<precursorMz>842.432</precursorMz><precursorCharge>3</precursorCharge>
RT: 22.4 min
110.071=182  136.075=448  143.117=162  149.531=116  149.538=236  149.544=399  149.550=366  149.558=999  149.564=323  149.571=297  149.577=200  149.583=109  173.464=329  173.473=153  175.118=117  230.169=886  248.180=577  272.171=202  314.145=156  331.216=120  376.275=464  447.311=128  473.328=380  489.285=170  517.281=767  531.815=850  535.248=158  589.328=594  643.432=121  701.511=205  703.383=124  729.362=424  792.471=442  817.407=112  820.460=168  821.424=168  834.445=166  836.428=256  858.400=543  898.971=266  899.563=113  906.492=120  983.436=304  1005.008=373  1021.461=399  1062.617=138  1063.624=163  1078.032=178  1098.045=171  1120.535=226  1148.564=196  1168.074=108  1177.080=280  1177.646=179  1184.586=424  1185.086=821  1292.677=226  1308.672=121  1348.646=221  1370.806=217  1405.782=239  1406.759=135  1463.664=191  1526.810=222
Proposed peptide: (+229.16)-TGEPDEYVLDDYGNK(+229.16)VPR
Match confidence: secure, 99%
Competing matches: none in contention
Mods: a TMT 6/10/11-plex tag on the N-terminus and a TMT 6/10/11-plex tag on K15
Theoretical neutral mass: 2524.2851 Da
Backbone bonds with an ion: 13 of 17
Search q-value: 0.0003
Protein's organism: Chaetomium thermophilum
Measured neutral mass: 2524.274 Da
Residues whose order the peaks leave open: G2-E3, P4-D5, G13-K15
Interpreted peaks: imm(Y) 136.075 | y1 175.118 | cleaved tag 230.169 | y2 272.171 | b1 331.216 | a3 489.285 | b3 517.281 | y7++ 531.815 | y8++ 589.328 | y10++ 703.383 | b5 729.362 | y12++ 834.445 | p-H2O+++ 836.428 | b6 858.400 | y13++ 898.971 | y6 899.563 | y15++ 1005.008 | b7 1021.461 | y7 1062.617 | y7 iso1 1063.624 | b15++ 1078.032 | y17++ 1098.045 | b8 1120.535 | y8 1177.646 | y9 1292.677 | b10 1348.646 | b11 1463.664

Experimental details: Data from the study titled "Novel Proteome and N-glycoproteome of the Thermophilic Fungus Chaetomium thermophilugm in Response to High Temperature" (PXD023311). Species: Thermochaetoides thermophila. The sample: strain: CGMCC 3.17990; material: mycelium; medium: CCM medium; time: 3 days growth; temperature: 30, 50 and 55 °C mixed in one TMT set; fraction: 6. Proteins were proteolysed with trypsin. The instrument was Q Exactive Plus, and the fragmentation method was HCD.